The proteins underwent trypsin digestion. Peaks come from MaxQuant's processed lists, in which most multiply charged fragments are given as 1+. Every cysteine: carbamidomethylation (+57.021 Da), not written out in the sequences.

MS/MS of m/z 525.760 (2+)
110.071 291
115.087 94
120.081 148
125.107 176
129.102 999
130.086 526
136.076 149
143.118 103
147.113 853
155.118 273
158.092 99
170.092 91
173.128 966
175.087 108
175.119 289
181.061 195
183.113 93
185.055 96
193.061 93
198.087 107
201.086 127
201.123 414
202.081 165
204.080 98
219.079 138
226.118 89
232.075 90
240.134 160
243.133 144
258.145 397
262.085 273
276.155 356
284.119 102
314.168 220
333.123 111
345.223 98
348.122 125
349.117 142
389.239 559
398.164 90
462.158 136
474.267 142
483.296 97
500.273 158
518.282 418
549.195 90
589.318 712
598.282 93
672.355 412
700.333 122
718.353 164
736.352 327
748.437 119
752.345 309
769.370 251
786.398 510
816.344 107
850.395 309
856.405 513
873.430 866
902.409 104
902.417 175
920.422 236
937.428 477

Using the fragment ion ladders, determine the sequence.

The neutral mass is 1049.505 Da for the 2+ precursor at m/z 525.760.

y series, C-terminal end first, starting from the mass of water plus a proton (19.018):
y1 147.113: +128.095 = K
y2 276.155: +129.042 = E
y3 389.239: +113.084 = L/I
y4 518.282: +129.043 = E
y5 589.318: +71.036 = A
y6 736.352: +147.034 = M(+15.99)
y7 850.395: +114.043 = N
y8 937.428: +87.033 = S
Gap between the last y ion and the whole peptide (MH+): 113.08 = L/I

The spectrum is assigned to LSNM[Oxidation]AELEK, calculated mass 1049.506 Da. The masses do not tell L from I, so that choice is not read from the ladders.

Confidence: confident, 99%
Ion assignments: 147.113 is y1; 276.155 is y2; 389.239 is y3; 518.282 is y4; 589.318 is y5; 736.352 is y6; 850.395 is y7; 937.428 is y8; 201.123 is b2; 129.102 is y1-H2O; 130.086 is y1-NH3; 258.145 is y2-H2O; 500.273 is y4-H2O; 672.355 is y6-CH4SO; 786.398 is y7-CH4SO; 873.430 is y8-CH4SO; 183.113 is b2-H2O; 598.282 is b6-CH4SO; 173.128 is a2; 201.086 is internal-AE; 202.081 is internal-SN; 219.079 is internal-M[Oxidation]A; 243.133 is internal-EL; 262.085 is internal-NM[Oxidation]; 314.168 is internal-AEL; 333.123 is internal-NM[Oxidation]A; 348.122 is internal-M[Oxidation]AE; 349.117 is internal-SNM[Oxidation]